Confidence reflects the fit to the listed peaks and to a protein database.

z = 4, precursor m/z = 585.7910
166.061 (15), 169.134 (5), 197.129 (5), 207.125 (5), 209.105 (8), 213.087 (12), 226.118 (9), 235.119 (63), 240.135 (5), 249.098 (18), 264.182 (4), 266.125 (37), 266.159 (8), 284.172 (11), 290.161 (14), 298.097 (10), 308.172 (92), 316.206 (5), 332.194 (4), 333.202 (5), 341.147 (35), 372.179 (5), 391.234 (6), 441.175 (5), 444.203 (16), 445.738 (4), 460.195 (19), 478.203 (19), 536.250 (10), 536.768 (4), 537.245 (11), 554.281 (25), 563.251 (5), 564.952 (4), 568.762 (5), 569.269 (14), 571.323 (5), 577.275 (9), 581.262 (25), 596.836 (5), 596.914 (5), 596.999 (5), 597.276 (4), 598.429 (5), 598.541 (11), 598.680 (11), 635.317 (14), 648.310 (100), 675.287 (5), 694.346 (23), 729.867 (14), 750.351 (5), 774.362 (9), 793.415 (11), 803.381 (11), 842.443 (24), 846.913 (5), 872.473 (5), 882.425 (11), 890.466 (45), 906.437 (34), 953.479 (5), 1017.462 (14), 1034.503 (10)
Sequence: VAHPQDPHHSSEKPVIHC(cam)HK
Conf.: 99%
Calculated monoisotopic mass: 2339.1342 Da
Precursor mass error: +0.3 ppm
Matched intensity: 60%
Bond coverage: 10 of 19
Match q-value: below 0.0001
Taxon: Mus musculus
Observed mass: 2339.135 Da
Order not fixed by the main ion series: V1-H3, P4-D6, P7-H8, H9-S11, E12-K13, H19-K20
Annotation:
y2	284.172
y3	444.203
y4	581.262
y5	694.346
y6	793.415
y7	890.466
y7^2+	445.738
y12^2+	729.867
y14^3+	564.952
b3	308.172
b6	648.310
b8	882.425
b11^2+	597.276
y4-H2O	563.251
b3-H2O	290.161
int. PV-CO	169.134
int. PV	197.129
int. HP-CO	207.125
int. AH	209.105
int. DP	213.087
int. PQ	226.118
int. HP	235.119
int. HC(cam)	298.097
int. PQD	341.147
int. PHH	372.179
int. HSSE	441.175
int. HPQD	478.203
int. PHHSSE	675.287

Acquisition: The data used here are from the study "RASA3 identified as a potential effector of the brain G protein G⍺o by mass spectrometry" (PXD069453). The sample was prepared from Mus musculus. Peptides were generated by digestion with trypsin. Acquisition instrument: Q Exactive Plus.